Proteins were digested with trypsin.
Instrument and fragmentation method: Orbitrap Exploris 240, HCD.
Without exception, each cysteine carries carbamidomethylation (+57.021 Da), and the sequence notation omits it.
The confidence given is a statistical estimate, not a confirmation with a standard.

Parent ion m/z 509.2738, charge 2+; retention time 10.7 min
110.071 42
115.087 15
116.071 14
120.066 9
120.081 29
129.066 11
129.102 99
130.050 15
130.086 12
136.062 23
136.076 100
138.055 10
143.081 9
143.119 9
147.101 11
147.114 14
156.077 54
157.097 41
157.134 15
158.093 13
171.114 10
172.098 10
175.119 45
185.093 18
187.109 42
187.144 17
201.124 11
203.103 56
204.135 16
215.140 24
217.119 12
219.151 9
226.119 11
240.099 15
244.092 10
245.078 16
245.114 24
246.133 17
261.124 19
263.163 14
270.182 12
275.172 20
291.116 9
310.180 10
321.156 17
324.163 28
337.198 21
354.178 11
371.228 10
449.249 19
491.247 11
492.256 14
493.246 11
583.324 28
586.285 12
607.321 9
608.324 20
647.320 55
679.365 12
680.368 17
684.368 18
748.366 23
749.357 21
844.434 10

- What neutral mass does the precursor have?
  1016.533 Da, the result of (m/z minus 1.00728) times 2.

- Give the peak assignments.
  129.102,a2
130.086,y1-NH3
147.114,y1
157.097,b2
270.182,b3
324.163,y5++
354.178,int(PQQ)
371.228,b4
583.324,y5-CH4SO
647.320,y5
684.368,y6-CH4SO
748.366,y6
844.434,y7-NH3

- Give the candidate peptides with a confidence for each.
  - GVITPQQM(+15.99)K | high

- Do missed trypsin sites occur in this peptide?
  Zero.

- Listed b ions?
  b2, b3 and b4.

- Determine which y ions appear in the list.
  y1, y5 and y6.